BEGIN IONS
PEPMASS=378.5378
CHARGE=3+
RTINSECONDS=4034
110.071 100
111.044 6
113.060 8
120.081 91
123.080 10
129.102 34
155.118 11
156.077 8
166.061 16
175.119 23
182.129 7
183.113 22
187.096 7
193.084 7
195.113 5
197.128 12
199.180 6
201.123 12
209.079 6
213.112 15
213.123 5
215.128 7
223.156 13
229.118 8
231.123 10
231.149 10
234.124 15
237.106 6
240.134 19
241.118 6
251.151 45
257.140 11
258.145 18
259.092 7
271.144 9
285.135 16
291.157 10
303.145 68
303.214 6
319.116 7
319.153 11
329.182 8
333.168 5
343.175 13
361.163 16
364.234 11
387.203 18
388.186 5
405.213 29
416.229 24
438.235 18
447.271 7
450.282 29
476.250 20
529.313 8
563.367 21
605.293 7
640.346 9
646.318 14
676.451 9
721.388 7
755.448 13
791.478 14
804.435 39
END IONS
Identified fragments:
  303.145 y2 +HF
  416.229 y3 +L
  529.313 y4 +I
  258.145 b2 +KE
  405.213 b3 +F
  476.250 b4 +A
  605.293 b5 +E
  285.135 y2-H2O
  640.346 y5-H2O
  240.134 b2-H2O
  241.118 b2-NH3
  387.203 b3-H2O
  388.186 b3-NH3
  364.234 internal ILH
  110.071 imm. H
  120.081 imm. F
Rank 1: KEFAEILHF (very high)
Formula: C55H80N12O14
Error: -0.1 ppm
Order taken from the database: K1-E2, H8-F9

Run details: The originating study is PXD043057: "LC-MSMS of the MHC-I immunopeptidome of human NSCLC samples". Species of origin: Homo sapiens. These are peptides measured without any protease digest. Data acquired on orbitrap.